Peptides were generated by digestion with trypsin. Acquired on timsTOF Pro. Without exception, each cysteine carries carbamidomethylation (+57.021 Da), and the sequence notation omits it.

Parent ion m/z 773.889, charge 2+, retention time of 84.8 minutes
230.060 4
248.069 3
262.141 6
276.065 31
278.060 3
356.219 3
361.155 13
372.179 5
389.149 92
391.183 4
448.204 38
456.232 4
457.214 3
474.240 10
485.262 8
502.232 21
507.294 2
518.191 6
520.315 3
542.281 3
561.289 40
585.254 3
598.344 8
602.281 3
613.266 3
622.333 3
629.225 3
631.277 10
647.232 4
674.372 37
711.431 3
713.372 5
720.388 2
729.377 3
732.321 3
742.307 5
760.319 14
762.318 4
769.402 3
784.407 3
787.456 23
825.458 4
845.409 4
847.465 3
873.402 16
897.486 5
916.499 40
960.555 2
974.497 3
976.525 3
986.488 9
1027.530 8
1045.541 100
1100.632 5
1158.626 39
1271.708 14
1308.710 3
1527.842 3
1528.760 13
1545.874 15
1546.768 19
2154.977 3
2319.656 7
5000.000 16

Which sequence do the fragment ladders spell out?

The 2+ precursor ion, m/z 773.889, has neutral mass 1545.763 Da.

Starting from water plus a proton (19.018), the y series reads from the C-terminus:
y2 262.141: +243.123 = a gap consistent with D + K, or R + S
y3 391.183: +129.042 = E
y4 448.204: +57.021 = G
y5 561.289: +113.085 = L/I
y6 674.372: +113.083 = L/I
y7 787.456: +113.084 = L/I
y8 916.499: +129.043 = E
y9 1045.541: +129.042 = E
y10 1158.626: +113.085 = L/I
y11 1271.708: +113.082 = L/I
From the end of the y ladder to the whole peptide (MH+): 275.06 = a gap consistent with C(+57.02) + D

The b ladder begins at 1.007 (a proton) and is read from the N-terminus:
b2 276.065: +275.058 = a gap consistent with C(+57.02) + D
b3 389.149: +113.084 = L/I
b4 502.232: +113.083 = L/I
b5 631.277: +129.045 = E
b6 760.319: +129.042 = E
b7 873.402: +113.083 = L/I
b8 986.488: +113.086 = L/I

Result: <gap 275.058>LLEELLLGE<gap 243.123>, incomplete where a mass is shown. L = Leu or Ile.

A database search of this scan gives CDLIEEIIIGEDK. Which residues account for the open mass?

C[Carbamidomethyl]D accounts for the 275.058 gap (calc. 275.058).
DK accounts for the 243.123 gap (calc. 243.122).
Calculated mass 1545.760 Da; observed 1545.763 Da.

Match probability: 99%
Marked peaks: 248.069 (a2+); 262.141 (y2+); 276.065 (b2+); 356.219 (internal LIE); 361.155 (a3+); 372.179 (internal IEE); 389.149 (b3+); 391.183 (y3+); 448.204 (y4+); 474.240 (a4+); 485.262 (internal LIEE); 502.232 (b4+); 561.289 (y5+); 613.266 (b5-H2O+); 631.277 (b5+); 674.372 (y6+); 732.321 (a6+); 742.307 (b6-H2O+); 760.319 (b6+); 787.456 (y7+); 845.409 (a7+); 873.402 (b7+); 916.499 (y8+); 986.488 (b8+); 1027.530 (y9-H2O+); 1045.541 (y9+); 1158.626 (y10+); 1271.708 (y11+); 1546.768 (parent+)